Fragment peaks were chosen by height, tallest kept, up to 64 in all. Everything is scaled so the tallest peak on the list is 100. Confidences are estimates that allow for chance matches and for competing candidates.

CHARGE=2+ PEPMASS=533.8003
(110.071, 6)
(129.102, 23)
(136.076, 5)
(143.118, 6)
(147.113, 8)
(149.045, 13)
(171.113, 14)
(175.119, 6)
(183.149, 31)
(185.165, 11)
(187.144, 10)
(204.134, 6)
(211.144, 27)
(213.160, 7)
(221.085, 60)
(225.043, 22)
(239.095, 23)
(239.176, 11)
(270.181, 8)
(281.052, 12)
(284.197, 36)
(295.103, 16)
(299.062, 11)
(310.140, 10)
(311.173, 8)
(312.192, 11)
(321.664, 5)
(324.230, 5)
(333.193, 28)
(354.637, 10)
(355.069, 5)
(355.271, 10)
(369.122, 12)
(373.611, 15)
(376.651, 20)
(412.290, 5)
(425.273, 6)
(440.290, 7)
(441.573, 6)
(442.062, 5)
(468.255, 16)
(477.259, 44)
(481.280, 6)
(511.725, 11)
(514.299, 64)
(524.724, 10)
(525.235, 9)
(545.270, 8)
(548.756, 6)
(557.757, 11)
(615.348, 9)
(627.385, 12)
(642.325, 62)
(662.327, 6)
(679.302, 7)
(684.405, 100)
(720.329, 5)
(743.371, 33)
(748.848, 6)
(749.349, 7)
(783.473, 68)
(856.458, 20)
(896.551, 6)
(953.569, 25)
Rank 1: LPLTPPDWK
Probability: 0.99
PTMs: none
Elemental formula: C52H79N11O13
Calculated mass: 1065.5859 Da
Bonds covered: 7 of 8
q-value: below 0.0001
Fragment matches:
(110.071, 6) [?]
(129.102, 23) [y1-18]
(136.076, 5) [?]
(143.118, 6) [?]
(147.113, 8) [y1]
(149.045, 13) [?]
(171.113, 14) [?]
(175.119, 6) [?]
(183.149, 31) [a2]
(185.165, 11) [?]
(187.144, 10) [?]
(204.134, 6) [?]
(211.144, 27) [b2]
(213.160, 7) [?]
(221.085, 60) [?]
(225.043, 22) [?]
(239.095, 23) [?]
(239.176, 11) [?]
(270.181, 8) [?]
(281.052, 12) [?]
(284.197, 36) [?]
(295.103, 16) [?]
(299.062, 11) [?]
(310.140, 10) [internal PPD]
(311.173, 8) [?]
(312.192, 11) [internal PLT]
(321.664, 5) [y5^2]
(324.230, 5) [b3]
(333.193, 28) [y2]
(354.637, 10) [?]
(355.069, 5) [?]
(355.271, 10) [?]
(369.122, 12) [?]
(373.611, 15) [?]
(376.651, 20) [?]
(412.290, 5) [?]
(425.273, 6) [b4]
(440.290, 7) [?]
(441.573, 6) [?]
(442.062, 5) [?]
(468.255, 16) [y8-18^2]
(477.259, 44) [y8^2]
(481.280, 6) [?]
(511.725, 11) [?]
(514.299, 64) [?]
(524.724, 10) [?]
(525.235, 9) [?]
(545.270, 8) [y4]
(548.756, 6) [?]
(557.757, 11) [?]
(615.348, 9) [?]
(627.385, 12) [?]
(642.325, 62) [y5]
(662.327, 6) [?]
(679.302, 7) [?]
(684.405, 100) [?]
(720.329, 5) [?]
(743.371, 33) [y6]
(748.848, 6) [?]
(749.349, 7) [?]
(783.473, 68) [?]
(856.458, 20) [y7]
(896.551, 6) [?]
(953.569, 25) [?]
Likely also present: IGIVGLPNVGK [z=2] - b2 171.113, y2 204.134, b3 284.197, b5 440.290, y5 514.299, y6 627.385, y7 684.405, y8 783.473, y9 896.551

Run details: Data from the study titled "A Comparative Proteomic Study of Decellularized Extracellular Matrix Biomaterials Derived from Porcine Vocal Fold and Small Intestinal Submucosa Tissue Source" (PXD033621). Material from Sus scrofa was analysed. Sample conditions: material: vocal fold; treatment: native (not decellularized). Digestion of the proteins employed trypsin. MS instrument: Orbitrap Fusion.